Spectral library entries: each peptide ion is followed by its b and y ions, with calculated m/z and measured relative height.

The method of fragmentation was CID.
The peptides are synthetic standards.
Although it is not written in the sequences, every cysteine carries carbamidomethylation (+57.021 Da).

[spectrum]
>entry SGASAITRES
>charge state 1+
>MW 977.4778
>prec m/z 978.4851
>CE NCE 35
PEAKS
374.167 ... 6 "b5+"
391.194 ... 1 "y3+"
487.251 ... 6 "b6+"
492.241 ... 2 "y4+"
588.299 ... 5 "b7+"
676.362 ... 9 "y6+"
744.400 ... 34 "b8+"
763.394 ... 3 "y7+"
834.432 ... 6 "y8+"
873.442 ... 100 "b9+"
891.453 ... 49 "y9+"

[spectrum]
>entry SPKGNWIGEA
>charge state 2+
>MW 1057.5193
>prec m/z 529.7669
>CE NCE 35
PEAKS
185.092 ... 3 "b2+"
219.098 ... 5 "y2+"
242.629 ... 2 "b5++"
276.119 ... 16 "y3+"
313.187 ... 8 "b3+"
389.203 ... 15 "y4+"
392.211 ... 11 "b7++"
420.722 ... 6 "b8++"
437.725 ... 4 "y8++"
484.251 ... 15 "b5+"
485.243 ... 100 "b9++"
486.251 ... 53 "y9++"
575.282 ... 5 "y5+"
670.331 ... 31 "b6+"
689.325 ... 3 "y6+"
746.347 ... 4 "y7+"
783.415 ... 85 "b7+"
840.436 ... 21 "b8+"
874.442 ... 5 "y8+"
969.479 ... 2 "b9+"

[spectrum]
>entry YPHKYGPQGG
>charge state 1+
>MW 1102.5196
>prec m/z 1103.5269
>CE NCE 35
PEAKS
358.172 ... 1 "y4+"
415.194 ... 1 "y5+"
526.277 ... 1 "b4+"
578.257 ... 10 "y6+"
689.341 ... 3 "b5+"
706.352 ... 18 "y7+"
746.362 ... 5 "b6+"
843.411 ... 100 "y8+"
940.464 ... 2 "y9+"
971.473 ... 4 "b8+"
1028.495 ... 3 "b9+"

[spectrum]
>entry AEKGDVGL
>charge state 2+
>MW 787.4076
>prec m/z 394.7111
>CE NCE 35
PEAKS
132.102 ... 27 "y1+"
189.123 ... 54 "y2+"
201.087 ... 35 "b2+"
288.192 ... 10 "y3+"
294.671 ... 2 "y6++"
329.182 ... 12 "b3+"
359.193 ... 12 "y7++"
386.203 ... 20 "b4+"
460.240 ... 10 "y5+"
501.230 ... 14 "b5+"
588.335 ... 89 "y6+"
600.299 ... 100 "b6+"
657.320 ... 81 "b7+"
717.378 ... 6 "y7+"

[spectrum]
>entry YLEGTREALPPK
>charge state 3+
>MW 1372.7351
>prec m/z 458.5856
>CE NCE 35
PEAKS
277.155 ... 10 "b2+"
341.218 ... 3 "y3+"
406.197 ... 2 "b3+"
484.780 ... 11 "y9++"
517.269 ... 1 "b9++"
549.301 ... 100 "y10++"
605.843 ... 13 "y11++"